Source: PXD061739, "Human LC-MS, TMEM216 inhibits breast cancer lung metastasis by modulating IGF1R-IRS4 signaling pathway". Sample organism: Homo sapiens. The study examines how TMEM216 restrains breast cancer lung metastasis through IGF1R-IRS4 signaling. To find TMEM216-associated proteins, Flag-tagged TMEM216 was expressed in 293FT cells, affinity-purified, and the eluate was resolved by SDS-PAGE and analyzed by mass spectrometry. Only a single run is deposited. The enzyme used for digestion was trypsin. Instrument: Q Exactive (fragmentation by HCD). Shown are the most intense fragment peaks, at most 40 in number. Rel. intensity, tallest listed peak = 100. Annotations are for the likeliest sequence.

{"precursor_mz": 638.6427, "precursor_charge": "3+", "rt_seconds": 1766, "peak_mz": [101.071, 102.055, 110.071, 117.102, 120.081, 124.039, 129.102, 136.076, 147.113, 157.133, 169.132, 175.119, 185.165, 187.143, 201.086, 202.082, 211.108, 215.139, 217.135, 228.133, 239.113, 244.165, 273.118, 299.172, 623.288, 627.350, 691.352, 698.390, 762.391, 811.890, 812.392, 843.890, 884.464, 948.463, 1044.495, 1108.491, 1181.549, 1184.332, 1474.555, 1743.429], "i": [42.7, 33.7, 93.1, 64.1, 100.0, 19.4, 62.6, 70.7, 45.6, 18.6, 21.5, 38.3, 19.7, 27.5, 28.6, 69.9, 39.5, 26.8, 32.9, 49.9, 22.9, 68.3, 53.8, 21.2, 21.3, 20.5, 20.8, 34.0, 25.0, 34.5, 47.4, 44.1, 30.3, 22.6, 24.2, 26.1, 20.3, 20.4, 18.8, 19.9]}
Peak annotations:
  175.119 y1
  691.352 y5
  762.391 y6
  948.463 y7
  1108.491 y8
  623.288 y9²⁺
  843.890 y13²⁺
  228.133 b2
  299.172 b3
  627.350 y5-CH4SO
  698.390 y6-CH4SO
  884.464 y7-CH4SO
  1044.495 y8-CH4SO
  1181.549 y9-CH4SO
  811.890 y13-CH4SO²⁺
  211.108 b2-NH3
  101.071 immonium Q
  102.055 immonium E
  110.071 immonium H
  812.392 y13-CH4SO²⁺ isotope
Putative peptide: VQAELQHC[+57.0215]WALQM[+15.9949]QR
Chance of being right: 99%
Mods: carbamidomethylation on C8 and oxidation on M13 | Chemical formula: C81H128N26O24S2 | Intensity explained: 46% | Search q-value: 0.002 | Source protein: Gamma-tubulin complex component 4 (TUBGCP4, Q9UGJ1) | Observed mass: 1912.906 Da | Residues whose order the peaks leave open: V1-Q2, E4-Q6, L11-Q14